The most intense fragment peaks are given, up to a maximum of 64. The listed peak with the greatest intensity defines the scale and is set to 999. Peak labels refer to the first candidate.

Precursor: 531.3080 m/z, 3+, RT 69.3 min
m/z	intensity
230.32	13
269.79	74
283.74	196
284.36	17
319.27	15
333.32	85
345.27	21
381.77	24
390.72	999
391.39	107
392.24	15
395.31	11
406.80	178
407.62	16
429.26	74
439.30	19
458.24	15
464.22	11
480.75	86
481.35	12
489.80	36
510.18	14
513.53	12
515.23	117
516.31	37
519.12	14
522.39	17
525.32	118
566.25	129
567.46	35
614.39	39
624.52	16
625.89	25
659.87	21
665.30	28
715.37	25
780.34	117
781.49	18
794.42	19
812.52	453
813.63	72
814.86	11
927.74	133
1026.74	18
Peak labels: 283.74 is b4 2+; 333.32 is b5 2+; 345.27 is y3; 390.72 is b6 2+; 406.80 is y8 2+; 429.26 is b3; 480.75 is b8-H2O 2+; 489.80 is b8 2+; 515.23 is y5; 516.31 is y5 isotope; 525.32 is parent-H2O 3+; 566.25 is b4; 614.39 is y6; 659.87 is b12 2+; 665.30 is b5; 715.37 is y7; 780.34 is b6; 781.49 is b6 isotope; 812.52 is y8; 813.63 is y8 isotope; 927.74 is y9
Match: [TMT6plex]-AAGHVDPTVGIAVR, 0.99
PTMs: a TMT 6/10/11-plex tag on the N-terminus
Calculated mass: 1590.9045 Da
Precursor error: -1.4 ppm
Cleavages seen: 9 of 13
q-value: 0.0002
Protein match: Multidrug resistance-associated protein (PAPYR_3321, A0ABQ8UMA8)
Protein positions: 498-511
Protein's organism: Paratrimastix pyriformis
Precursor neutral mass: 1590.902 Da

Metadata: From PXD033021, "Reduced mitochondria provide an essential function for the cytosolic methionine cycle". Source species: Paratrimastix pyriformis. Sample conditions: material: cells; tmt channels: differential centrifugation subcellular fractions (LOPIT). Proteins were subjected to digestion with trypsin. Instrument and fragmentation method: Orbitrap Fusion, CID. Fragments were measured at unit resolution, so match them within 0.5 m/z.